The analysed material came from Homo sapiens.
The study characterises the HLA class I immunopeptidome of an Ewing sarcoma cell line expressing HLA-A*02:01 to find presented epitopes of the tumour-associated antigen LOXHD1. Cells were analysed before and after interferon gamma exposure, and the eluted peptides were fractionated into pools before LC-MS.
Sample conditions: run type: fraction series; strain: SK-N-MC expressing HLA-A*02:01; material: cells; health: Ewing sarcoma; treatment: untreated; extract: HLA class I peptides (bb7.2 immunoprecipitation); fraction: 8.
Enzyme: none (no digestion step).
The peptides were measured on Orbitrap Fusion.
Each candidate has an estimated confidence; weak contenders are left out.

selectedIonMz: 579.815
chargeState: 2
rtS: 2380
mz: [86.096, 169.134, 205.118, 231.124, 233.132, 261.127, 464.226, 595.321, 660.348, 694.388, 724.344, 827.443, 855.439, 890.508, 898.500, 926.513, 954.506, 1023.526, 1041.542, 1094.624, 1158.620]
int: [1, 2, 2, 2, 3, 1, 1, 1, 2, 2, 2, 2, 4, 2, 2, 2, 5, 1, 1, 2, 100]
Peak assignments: 205.118 y2 +SV; 898.500 y8; 261.127 b2 +M[+15.9949]L; 855.439 b7; 954.506 b8 +V; 1041.542 b9 +S; 724.344 b6-18; 890.508 b8-64; 1023.526 b9-18; 233.132 a2; 827.443 a7; 926.513 a8; 1158.620 parent; 86.096 imm L/I
Proposed peptide: M[+15.9949]LSEKHLVSV (probable)
Calculated mass: 1157.6114 Da; Intensity explained: 92%; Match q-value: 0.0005; Protein match: BTB/POZ domain-containing protein KCTD3 (KCTD3, Q9Y597); Measured neutral mass: 1157.615 Da